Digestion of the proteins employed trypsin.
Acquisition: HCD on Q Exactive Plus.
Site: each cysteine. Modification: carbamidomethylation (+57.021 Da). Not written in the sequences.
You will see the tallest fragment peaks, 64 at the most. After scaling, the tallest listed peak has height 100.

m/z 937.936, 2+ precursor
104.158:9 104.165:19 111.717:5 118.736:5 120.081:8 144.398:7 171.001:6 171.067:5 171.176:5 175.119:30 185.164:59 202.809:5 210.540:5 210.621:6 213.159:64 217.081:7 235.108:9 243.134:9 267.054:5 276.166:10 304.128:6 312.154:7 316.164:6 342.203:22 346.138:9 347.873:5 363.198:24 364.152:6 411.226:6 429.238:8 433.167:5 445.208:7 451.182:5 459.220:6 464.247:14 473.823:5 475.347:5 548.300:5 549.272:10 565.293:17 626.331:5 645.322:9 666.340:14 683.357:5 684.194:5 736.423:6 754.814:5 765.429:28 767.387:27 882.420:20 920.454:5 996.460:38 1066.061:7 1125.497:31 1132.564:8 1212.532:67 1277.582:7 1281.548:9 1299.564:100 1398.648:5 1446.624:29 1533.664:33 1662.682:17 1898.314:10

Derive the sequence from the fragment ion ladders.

The 2+ precursor at m/z 937.936 corresponds to a neutral mass of 1873.857 Da.

The y ions, taken from the C-terminus, build up from water plus a proton (19.018):
y1 175.119: +156.101 = R
y2 276.166: +101.047 = T
y3 363.198: +87.032 = S
y4 464.247: +101.049 = T
y5 565.293: +101.046 = T
y6 666.340: +101.047 = T
y7 767.387: +101.047 = T
y8 882.420: +115.033 = D
y9 996.460: +114.040 = N
y10 1125.497: +129.037 = E
y11 1212.532: +87.035 = S
y12 1299.564: +87.032 = S
y13 1446.624: +147.060 = F
y14 1533.664: +87.040 = S
From the end of the y ladder to the whole peptide (MH+): 341.20 = an open gap

We read the b series from the N-terminus, starting from a proton (1.007):
b2 213.159: +212.152 = a gap that fits L/I + V (order open)
b3 342.203: +129.044 = E
b4 429.238: +87.035 = S

Result: {212.152}ESFSSENDTTTTSTR, incomplete where a mass is shown.

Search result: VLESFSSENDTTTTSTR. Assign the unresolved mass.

212.152: VL, 212.152 by calculation
The peptide's calculated mass is 1873.854 Da.

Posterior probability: 0.99
Ions assigned: 175.119: y1, 276.166: y2, 363.198: y3, 464.247: y4, 565.293: y5, 666.340: y6, 767.387: y7, 882.420: y8, 996.460: y9, 1125.497: y10, 1212.532: y11, 1299.564: y12, 1446.624: y13, 1533.664: y14, 213.159: b2, 342.203: b3, 429.238: b4, 1281.548: y12-H2O, 411.226: b4-H2O, 645.322: b6-H2O, 185.164: a2, 217.081: int(ES), 235.108: int(SF), 243.134: int(LE), 346.138: int(ESF-H2O), 364.152: int(ESF), 451.182: int(ESFS), 120.081: immonium F